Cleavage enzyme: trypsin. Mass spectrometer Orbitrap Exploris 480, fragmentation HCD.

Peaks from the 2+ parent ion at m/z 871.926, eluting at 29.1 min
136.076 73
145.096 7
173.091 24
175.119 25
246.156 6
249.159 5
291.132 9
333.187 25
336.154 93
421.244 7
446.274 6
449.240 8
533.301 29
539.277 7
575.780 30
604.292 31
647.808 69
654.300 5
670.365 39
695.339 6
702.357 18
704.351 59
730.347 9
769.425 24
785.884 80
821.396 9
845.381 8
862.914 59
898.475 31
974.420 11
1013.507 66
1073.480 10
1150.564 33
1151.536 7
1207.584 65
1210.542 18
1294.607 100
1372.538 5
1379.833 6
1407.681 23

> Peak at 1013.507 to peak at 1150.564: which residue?
Between the peaks lies a gap of 137.057, matching histidine (H), for which the residue mass is 137.059.

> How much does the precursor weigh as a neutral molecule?
By the relation M = (m/z − 1.00728) × 2, M is 1741.837 Da.

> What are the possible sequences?
TAYLSGHDEVHSLSAR [99%]

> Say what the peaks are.
ion	m/z
Imm-Y	136.08
a2	145.10
b2	173.09
y1	175.12
y2	246.16
y3	333.19
b3	336.15
a4	421.24
y4	446.27
b4	449.24
y5	533.30
y10²⁺	575.78
y11²⁺	604.29
y12²⁺	647.81
y6	670.37
y13-H2O²⁺	695.34
a7	702.36
y13²⁺	704.35
b7	730.35
y7	769.43
y14²⁺	785.88
y15²⁺	821.40
b8	845.38
p-H2O²⁺	862.91
y8	898.48
b9	974.42
y9	1013.51
b10	1073.48
y10	1150.56
y11	1207.58
b11	1210.54
y12	1294.61
y13	1407.68

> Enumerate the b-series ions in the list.
b2, b3, b4, b7, b8, b9, b10 and b11.

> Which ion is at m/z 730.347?
m/z: 730.347 | Ion: b7 | Description: the first 7 residues (TAYLSGH), charge 1+

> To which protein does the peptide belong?
Carboxynorspermidine dehydrogenase (Pden_2955, A1B695), residues 231 to 246.